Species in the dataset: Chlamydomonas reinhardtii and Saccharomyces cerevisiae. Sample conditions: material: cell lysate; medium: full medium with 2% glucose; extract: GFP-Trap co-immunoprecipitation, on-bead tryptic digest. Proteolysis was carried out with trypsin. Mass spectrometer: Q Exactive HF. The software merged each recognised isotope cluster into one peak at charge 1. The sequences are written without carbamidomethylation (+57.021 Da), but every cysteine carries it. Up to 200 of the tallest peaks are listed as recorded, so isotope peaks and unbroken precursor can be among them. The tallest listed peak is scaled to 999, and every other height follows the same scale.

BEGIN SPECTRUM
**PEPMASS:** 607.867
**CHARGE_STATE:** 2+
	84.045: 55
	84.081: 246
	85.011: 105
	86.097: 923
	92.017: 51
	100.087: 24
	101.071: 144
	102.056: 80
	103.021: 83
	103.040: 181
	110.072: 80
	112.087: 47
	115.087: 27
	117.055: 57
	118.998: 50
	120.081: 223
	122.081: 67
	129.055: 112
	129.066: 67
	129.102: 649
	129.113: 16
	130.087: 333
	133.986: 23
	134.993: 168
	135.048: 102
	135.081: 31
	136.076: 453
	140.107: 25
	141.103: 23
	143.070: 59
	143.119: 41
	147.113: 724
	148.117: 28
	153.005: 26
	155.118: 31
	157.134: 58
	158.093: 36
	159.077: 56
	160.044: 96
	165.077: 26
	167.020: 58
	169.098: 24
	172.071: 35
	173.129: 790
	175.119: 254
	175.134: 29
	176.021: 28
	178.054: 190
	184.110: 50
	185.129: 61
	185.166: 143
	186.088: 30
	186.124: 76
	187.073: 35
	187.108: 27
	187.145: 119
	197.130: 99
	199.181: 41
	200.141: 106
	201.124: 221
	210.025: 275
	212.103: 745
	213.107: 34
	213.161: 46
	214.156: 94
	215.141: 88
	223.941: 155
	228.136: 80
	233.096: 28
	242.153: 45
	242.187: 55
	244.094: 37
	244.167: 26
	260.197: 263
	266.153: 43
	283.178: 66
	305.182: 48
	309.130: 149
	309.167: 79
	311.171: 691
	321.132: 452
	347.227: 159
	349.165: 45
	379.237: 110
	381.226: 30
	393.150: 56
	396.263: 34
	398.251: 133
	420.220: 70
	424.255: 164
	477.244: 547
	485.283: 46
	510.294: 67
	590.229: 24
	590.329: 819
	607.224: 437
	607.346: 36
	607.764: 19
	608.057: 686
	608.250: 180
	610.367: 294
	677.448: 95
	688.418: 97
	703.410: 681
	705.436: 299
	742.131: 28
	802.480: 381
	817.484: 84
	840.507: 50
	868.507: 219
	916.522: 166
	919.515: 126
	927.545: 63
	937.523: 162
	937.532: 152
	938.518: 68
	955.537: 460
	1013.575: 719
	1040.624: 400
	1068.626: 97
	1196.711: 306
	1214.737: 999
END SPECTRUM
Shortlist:
* QIRPPIYSLK, probability 0.99
PTMs: none; Monoisotopic mass: 1213.7183 Da; Bonds covered: 6 of 9; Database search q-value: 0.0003
Assignments: 147.113 (y1), 260.197 (y2), 347.227 (y3), 510.294 (y4), 817.484 (y7), 242.153 (b2), 398.251 (b3), 705.436 (b6), 868.507 (b7), 955.537 (b8), 1068.626 (b9), 129.102 (y1-H2O), 130.087 (y1-NH3), 242.187 (y2-H2O), 703.410 (y6-NH3), 381.226 (b3-NH3), 688.418 (b6-NH3), 937.523 (b8-H2O), 101.071 (a1), 214.156 (a2), 677.448 (a6), 840.507 (a7), 927.545 (a8), 1040.624 (a9), 84.045 (Imm-Q-NH3), 84.081 (Imm-K-NH3), 86.097 (Imm-L/I), 112.087 (Imm-R-NH3), 129.113 (Imm-R), 136.076 (Imm-Y), 148.117 (y1 13C), 938.518 (b8-H2O 13C)